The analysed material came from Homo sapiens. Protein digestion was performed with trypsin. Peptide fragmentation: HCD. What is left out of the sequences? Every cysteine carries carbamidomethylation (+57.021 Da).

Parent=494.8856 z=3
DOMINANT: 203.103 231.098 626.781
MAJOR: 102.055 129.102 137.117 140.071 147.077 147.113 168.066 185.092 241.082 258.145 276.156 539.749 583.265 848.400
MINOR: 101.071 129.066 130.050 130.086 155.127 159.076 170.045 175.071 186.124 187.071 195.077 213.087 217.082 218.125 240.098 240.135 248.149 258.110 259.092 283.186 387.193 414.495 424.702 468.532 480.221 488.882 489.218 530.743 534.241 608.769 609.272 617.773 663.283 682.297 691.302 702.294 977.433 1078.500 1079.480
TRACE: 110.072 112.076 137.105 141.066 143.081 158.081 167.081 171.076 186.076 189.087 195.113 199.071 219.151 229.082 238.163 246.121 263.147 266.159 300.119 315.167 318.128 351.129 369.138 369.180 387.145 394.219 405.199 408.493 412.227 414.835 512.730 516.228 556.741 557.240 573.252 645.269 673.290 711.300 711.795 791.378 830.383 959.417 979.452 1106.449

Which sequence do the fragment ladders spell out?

Taking the precursor at m/z 494.8856 with its charge of 3+, we get a neutral mass of 1481.635 Da.

The y-ion series, read from the C-terminus, with a start of 19.018 (water plus a proton):
y1 147.113: +128.095 = K
y2 276.156: +129.043 = E
y3 405.199: +129.043 = E
y4 534.241: +129.042 = a mass that would fit E
y5 663.283: +129.042 = E
y6 791.378: +128.095 = K
y7 848.400: +57.022 = G
y8 977.433: +129.033 = E
y9 1078.500: +101.067 = T
Delta (MH+ - last y): 404.14 = a gap that this step does not resolve

b ions: N-terminus first, starting mass one proton (1.007):
b2 231.098: +230.091 = a gap consistent with E + T, or M + V
b3 318.128: +87.030 = S

Given the precursor mass, the b ion at 318.128 and the y ion at 1078.500 break bonds that are 87.02 apart: S

These steps get as far as <gap 230.091>SSTEGKE<gap 129.042>EEK, leaving the gaps open.

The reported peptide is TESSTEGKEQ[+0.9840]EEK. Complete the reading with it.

230.091 = TE (calculated 230.090)
129.042 = Q[+0.9840] (calculated 129.043)
Calculated mass 1481.637 Da; observed 1481.635 Da.

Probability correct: 0.99
Fragment annotation: 102.06 imm E; 129.10 y1-H2O; 130.09 y1-NH3; 147.08 internal SS-CO; 147.11 y1; 159.08 internal EG-CO; 171.08 internal ST-H2O; 175.07 internal SS; 186.12 internal GK; 187.07 internal EG; 189.09 internal ST; 199.07 internal ES-H2O; 203.10 y3^2+; 213.09 b2-H2O; 217.08 internal ES; 231.10 b2; 241.08 internal EQ[+0.9840]-H2O; 258.15 y2-H2O; 259.09 internal EQ[+0.9840]; 276.16 y2; 300.12 b3-H2O; 315.17 internal EGK; 318.13 b3; 405.20 y3; 424.70 y7^2+; 480.22 y8-H2O^2+; 488.88 parent-H2O^3+; 489.22 parent-H2O^3+ isotope; 516.23 y4-H2O; 530.74 y9-H2O^2+; 534.24 y4; 539.75 y9^2+; 583.27 y10^2+; 617.77 y11-H2O^2+; 626.78 y11^2+; 645.27 y5-H2O; 663.28 y5; 682.30 y12-H2O^2+; 691.30 y12^2+; 791.38 y6; 830.38 y7-H2O; 848.40 y7; 977.43 y8; 1078.50 y9